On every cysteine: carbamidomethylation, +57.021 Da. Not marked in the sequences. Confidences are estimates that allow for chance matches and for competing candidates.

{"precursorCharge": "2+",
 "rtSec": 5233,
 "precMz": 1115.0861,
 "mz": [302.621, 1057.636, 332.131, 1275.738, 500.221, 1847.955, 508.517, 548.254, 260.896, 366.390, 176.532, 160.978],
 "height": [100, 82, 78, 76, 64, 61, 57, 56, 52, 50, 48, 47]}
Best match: MAEYSVTTAFAPNFLVALVGK - 60% / another sequence or form - 40%
Peak annotations:
b3 332.131
y10 1057.636
y12 1275.738

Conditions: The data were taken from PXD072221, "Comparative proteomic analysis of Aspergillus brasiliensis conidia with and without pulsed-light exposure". Taxon: Aspergillus brasiliensis CBS 101740. Sample details: strain: CBS 101740; material: conidia; treatment: untreated control; dose: 0 J/cm2. The sample was digested using trypsin. Instrument = Q Exactive HF.